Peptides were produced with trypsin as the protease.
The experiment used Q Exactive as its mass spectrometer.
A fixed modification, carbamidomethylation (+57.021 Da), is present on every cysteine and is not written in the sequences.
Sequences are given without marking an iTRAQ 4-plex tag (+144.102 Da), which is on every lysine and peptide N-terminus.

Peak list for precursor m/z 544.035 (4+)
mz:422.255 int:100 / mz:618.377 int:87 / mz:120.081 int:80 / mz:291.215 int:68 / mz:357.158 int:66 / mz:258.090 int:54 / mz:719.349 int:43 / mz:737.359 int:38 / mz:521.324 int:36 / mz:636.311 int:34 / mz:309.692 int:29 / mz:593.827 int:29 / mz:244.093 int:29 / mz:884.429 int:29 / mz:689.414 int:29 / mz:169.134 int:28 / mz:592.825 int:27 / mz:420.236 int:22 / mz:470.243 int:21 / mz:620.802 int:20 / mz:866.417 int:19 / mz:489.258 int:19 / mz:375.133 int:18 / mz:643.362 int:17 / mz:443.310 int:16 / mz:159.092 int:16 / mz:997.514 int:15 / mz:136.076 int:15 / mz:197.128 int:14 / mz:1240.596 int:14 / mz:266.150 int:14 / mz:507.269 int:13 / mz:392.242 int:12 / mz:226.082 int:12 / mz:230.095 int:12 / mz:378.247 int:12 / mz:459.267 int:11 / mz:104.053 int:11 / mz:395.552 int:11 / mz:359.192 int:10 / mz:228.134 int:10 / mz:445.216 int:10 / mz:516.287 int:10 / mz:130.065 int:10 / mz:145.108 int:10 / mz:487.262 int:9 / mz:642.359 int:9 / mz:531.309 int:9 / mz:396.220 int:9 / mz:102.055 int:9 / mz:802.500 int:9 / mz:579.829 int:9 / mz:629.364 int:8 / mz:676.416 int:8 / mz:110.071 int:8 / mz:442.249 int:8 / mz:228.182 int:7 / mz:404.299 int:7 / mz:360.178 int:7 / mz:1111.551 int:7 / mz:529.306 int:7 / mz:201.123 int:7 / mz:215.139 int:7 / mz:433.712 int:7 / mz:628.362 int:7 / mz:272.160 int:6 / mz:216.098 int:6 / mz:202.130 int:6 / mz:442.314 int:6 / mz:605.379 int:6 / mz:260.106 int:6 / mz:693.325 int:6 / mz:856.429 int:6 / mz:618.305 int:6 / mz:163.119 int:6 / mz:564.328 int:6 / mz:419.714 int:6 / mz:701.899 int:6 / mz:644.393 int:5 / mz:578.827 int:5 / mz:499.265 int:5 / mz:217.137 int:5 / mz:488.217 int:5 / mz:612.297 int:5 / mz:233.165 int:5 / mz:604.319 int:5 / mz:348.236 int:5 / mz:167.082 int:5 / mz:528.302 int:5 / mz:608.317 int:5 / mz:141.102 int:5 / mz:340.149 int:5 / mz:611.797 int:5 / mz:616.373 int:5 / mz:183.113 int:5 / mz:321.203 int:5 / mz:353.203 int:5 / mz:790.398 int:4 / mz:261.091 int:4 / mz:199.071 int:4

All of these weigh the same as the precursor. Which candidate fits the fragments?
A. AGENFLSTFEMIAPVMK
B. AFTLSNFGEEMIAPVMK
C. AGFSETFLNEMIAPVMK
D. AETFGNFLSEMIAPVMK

The answer is C.

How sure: 99%
Fragment annotation: 102.055 is imm(E); 104.053 is imm(M); 120.081 is imm(F); 145.108 is whole tag; 169.134 is internal PV-CO; 197.128 is internal PV; 216.098 is internal NE-CO; 226.082 is internal NE-H2O; 228.134 is internal LN; 244.093 is internal NE; 261.091 is internal EM; 291.215 is y1; 309.692 is y4²⁺; 375.133 is internal NEM; 392.242 is a3; 420.236 is b3; 422.255 is y2; 488.217 is internal LNEM; 489.258 is b4-H2O; 507.269 is b4; 521.324 is y3; 608.317 is a5; 618.305 is b5-H2O; 618.377 is y4; 636.311 is b5; 689.414 is y5; 719.349 is b6-H2O; 737.359 is b6; 802.500 is y6; 856.429 is a7; 866.417 is b7-H2O; 884.429 is b7; 997.514 is b8; 1111.551 is b9; 1240.596 is b10